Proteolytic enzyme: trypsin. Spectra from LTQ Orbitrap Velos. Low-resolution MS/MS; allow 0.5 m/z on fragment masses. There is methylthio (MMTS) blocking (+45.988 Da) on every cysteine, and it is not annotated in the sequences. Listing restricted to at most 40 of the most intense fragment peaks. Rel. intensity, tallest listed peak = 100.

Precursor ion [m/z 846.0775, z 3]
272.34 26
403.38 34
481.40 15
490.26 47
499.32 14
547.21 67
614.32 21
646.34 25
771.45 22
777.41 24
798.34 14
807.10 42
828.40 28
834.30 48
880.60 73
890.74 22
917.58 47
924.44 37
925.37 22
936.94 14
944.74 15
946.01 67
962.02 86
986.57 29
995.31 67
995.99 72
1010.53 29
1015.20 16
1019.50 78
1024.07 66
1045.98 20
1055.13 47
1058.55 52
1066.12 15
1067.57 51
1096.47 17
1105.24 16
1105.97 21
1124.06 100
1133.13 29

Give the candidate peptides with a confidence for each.
GVVATADPAAAFNGVEAAFMVGSMPR, probability 90%

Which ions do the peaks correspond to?
272.34: y(2) | 403.38: y(3) | 490.26: y(4) | 499.32: b(6) | 547.21: y(5) | 614.32: b(7) | 646.34: y(6) | 771.45: b(17) 2+ | 777.41: y(7) | 807.10: b(18) 2+ or y(15) 2+ | 880.60: b(19) 2+ | 924.44: y(8) or b(11) | 936.94: b(20)-H2O 2+ | 946.01: b(20) 2+ | 962.02: y(19) 2+ | 986.57: b(21)-H2O 2+ | 995.99: b(21) 2+ | 1010.53: y(20)-H2O 2+ | 1015.20: b(22)-H2O 2+ | 1019.50: y(20) 2+ | 1024.07: b(22) 2+ | 1045.98: y(21)-H2O 2+ | 1055.13: y(21) 2+ | 1058.55: b(23)-H2O 2+ | 1067.57: b(23) 2+ | 1105.97: y(22) 2+ | 1124.06: b(24)-H2O 2+ | 1133.13: b(24) 2+

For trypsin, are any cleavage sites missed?
None were missed.